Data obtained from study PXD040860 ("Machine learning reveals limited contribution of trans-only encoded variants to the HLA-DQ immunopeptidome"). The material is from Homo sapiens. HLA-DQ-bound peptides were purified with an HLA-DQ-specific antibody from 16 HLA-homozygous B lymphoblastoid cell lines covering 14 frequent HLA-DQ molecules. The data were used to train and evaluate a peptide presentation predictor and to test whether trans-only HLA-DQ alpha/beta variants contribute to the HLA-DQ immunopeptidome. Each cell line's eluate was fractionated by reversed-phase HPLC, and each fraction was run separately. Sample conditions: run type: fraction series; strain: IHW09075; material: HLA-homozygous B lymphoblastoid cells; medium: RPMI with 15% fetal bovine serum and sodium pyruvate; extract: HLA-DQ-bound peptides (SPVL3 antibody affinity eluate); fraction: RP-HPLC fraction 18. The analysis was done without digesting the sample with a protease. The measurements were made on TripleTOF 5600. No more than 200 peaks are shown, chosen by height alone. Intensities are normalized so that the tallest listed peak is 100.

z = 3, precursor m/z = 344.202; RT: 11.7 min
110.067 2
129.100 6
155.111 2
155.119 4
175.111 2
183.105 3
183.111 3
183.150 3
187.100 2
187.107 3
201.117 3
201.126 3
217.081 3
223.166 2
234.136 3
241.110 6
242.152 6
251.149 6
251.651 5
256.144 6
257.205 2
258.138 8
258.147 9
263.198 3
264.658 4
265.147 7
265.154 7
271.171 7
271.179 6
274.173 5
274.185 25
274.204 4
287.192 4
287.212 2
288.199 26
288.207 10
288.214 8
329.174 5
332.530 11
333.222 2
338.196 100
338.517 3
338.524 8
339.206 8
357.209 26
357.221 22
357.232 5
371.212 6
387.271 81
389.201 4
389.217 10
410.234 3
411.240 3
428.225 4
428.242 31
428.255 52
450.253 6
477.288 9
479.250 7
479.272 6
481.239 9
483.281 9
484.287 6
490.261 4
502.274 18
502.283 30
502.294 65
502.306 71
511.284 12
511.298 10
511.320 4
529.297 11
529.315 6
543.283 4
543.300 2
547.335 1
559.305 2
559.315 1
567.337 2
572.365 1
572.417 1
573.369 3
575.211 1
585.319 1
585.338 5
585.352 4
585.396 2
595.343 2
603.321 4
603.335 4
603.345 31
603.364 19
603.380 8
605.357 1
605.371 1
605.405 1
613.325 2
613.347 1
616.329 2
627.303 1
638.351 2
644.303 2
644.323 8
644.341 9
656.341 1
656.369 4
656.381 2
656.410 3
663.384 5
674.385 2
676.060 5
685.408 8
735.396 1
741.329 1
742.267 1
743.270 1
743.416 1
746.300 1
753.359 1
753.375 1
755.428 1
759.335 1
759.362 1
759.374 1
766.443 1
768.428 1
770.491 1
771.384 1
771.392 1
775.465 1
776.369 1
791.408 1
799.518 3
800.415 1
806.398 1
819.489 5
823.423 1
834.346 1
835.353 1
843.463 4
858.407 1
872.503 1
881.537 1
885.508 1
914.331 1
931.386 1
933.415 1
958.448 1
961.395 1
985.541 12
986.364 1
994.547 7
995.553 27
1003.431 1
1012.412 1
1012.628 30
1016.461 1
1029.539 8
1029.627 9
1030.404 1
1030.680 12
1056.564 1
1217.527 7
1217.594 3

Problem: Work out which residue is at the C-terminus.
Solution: Leucine or isoleucine [L/I].

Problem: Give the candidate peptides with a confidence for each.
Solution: KEVATDVRL
Confidence: high

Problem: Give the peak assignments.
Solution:
int TD: 217.08
b2-NH3: 241.11
b5-H2O++: 256.14
b2: 258.15
b5++: 265.15
y2-NH3: 271.18
y2: 288.21
y6-NH3++: 329.17
p-H2O+++: 338.20
p-NH3+++: 338.52
b3-H2O: 339.21
b3: 357.21
y3: 387.27
b4-H2O: 410.23
b4-NH3: 411.24
b4: 428.26
b8++: 450.25
y4-H2O: 484.29
y4: 502.29
b5-H2O: 511.28
b5: 529.30
y5-H2O: 585.34
y5: 603.35
a6: 616.33
b6-NH3: 627.30
b6: 644.32
y6-H2O: 656.37
y6: 674.39
b7: 743.42
y7-H2O: 755.43

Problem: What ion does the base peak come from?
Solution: The ion p-H2O+++ gives the peak at m/z 338.196; it corresponds to the whole peptide after loss of water.

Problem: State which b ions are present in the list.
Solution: b2, b3, b4, b5, b6, b7 and b8.

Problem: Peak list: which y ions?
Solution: y2, y3, y4, y5 and y6.